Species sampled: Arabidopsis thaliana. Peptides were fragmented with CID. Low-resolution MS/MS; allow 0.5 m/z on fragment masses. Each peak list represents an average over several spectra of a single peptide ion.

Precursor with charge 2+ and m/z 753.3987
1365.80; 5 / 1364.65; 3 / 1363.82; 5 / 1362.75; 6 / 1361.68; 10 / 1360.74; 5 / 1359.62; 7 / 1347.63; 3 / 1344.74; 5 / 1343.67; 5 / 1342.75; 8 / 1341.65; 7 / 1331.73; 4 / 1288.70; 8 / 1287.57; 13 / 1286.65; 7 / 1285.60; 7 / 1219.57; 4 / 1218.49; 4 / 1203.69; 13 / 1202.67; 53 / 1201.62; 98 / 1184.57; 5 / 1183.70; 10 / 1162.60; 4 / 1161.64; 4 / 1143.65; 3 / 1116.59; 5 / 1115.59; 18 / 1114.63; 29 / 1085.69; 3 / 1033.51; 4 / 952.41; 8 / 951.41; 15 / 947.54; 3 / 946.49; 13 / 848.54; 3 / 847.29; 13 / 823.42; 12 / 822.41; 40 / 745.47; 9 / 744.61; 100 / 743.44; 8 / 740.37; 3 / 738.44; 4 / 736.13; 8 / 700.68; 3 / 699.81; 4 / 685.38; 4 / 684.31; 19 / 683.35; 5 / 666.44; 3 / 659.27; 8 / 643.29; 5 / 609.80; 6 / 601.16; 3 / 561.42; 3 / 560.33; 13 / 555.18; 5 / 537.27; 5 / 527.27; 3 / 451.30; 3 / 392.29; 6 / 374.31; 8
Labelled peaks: 560.33 -> y5 | 659.27 -> y6 +V | 822.41 -> y7 +Y | 951.41 -> y8 +E | 1114.63 -> y9 +Y | 392.29 -> b1 +(itraq8)-S | 555.18 -> b2 +Y | 684.31 -> b3 +E | 847.29 -> b4 +Y | 946.49 -> b5 +V | 1033.51 -> b6 +S | 1161.64 -> b7 +Q | 1218.49 -> b8 +G | 1331.73 -> b9 +L | 537.27 -> b2-H2O | 1143.65 -> b7-H2O | 1201.62 -> b8-NH3 | 527.27 -> a2 | 744.61 -> precursor-H2O++ | 561.42 -> y5 isotope | 685.38 -> b3 isotope | 823.42 -> y7 isotope | 947.54 -> b5 isotope | 952.41 -> y8 isotope | 1115.59 -> y9 isotope | 1202.67 -> b8-NH3 isotope
Leading candidate: (itraq8)-SYEYVSQGLR
Probability: 99%
Other candidates: none
Modifications: an iTRAQ 8-plex tag on the N-terminus
Elemental formula: C60[13C]7H104N17[15N]O21
Backbone bonds with an ion: 9 of 9
Protein: Ribulose bisphosphate carboxylase/oxygenase activase, chloroplastic (RCA, P10896)
Species: Arabidopsis thaliana
Order taken from the database: none